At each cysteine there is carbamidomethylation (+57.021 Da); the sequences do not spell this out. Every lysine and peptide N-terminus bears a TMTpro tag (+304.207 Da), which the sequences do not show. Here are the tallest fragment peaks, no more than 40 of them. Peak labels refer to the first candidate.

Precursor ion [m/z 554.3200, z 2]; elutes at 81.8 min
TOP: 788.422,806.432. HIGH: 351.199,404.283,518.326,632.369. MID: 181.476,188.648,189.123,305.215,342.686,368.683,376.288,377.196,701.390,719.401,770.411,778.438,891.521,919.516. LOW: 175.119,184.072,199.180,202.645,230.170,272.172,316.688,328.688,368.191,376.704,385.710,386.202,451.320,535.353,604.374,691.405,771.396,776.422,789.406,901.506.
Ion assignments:
189.12	y2 +IG
404.28	b1 +V
518.33	b2 +N
632.37	b3 +N
719.40	b4 +S
806.43	b5 +S
919.52	b6 +L
701.39	b4-H2O
788.42	b5-H2O
789.41	b5-NH3
901.51	b6-H2O
376.29	a1
604.37	a3
691.41	a4
778.44	a5
891.52	a6
305.22	intact tag
Rank 1: VNNSSLIG
Confidence: firm, 99%
Elemental formula: C41[13C]7H83N11[15N]2O16 | Monoisotopic mass: 1106.6256 Da | Intensity explained: 70% | Backbone bonds with an ion: 6 of 7 | Precursor neutral mass: 1106.625 Da | Residues the ladder does not order: I7-G8

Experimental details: Species listed for the study: Homo sapiens and Mus musculus. Recorded for this sample: run type: fraction series; material: hippocampus; tmt channels: wild type and Crbn knockout mice (4 each); fraction: 14. Peptides were produced with trypsin as the protease. Spectra were acquired by HCD fragmentation; the instrument was Orbitrap Eclipse.